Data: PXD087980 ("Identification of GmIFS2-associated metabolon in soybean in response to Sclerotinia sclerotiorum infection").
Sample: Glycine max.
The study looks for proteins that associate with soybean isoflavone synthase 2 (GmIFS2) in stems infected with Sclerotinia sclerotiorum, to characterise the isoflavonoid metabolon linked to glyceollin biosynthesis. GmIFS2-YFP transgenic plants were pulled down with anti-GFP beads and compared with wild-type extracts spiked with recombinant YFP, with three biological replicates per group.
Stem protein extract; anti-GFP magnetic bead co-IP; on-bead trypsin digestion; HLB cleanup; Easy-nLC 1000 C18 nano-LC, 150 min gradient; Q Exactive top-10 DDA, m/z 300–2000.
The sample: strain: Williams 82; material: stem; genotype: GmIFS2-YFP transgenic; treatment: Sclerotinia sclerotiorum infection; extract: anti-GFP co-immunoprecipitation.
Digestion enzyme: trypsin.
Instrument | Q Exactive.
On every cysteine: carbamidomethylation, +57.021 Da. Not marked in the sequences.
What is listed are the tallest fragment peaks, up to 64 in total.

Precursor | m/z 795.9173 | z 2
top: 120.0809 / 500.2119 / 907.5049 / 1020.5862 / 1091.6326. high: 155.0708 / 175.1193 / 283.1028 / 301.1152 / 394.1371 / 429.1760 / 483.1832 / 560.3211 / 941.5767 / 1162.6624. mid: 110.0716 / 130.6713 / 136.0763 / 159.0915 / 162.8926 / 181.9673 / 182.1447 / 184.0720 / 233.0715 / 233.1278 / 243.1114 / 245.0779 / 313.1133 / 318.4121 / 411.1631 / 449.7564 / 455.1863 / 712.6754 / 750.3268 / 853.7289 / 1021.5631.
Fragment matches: 120.0809 -> imm. F | 175.1193 -> y(1)+ | 243.1114 -> int. NQ | 283.1028 -> b(3)-H2O+ | 301.1152 -> b(3)+ | 411.1631 -> b(4)-H2O+ | 429.1760 -> b(4)+ | 483.1832 -> b(5)-NH3+ | 500.2119 -> b(5)+ | 560.3211 -> y(5)+ | 907.5049 -> y(8)+ | 1020.5862 -> y(9)+ | 1091.6326 -> y(10)+ | 1162.6624 -> y(11)+
Proposed sequence: [+42.0106]-GSNQAAISFLTNVAR (confidence 0.99)
Calculated mass: 1589.8162 Da
Precursor error: +2.4 ppm
Intensity explained: 63%
Backbone bonds with an ion: 7 of 14
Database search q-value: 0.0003
Protein: Prohibitin (LOC100779966, I1KFR0)
Protein positions: 2-16
Order not shown by the fragments: G1-N3, S8-L10, T11-A14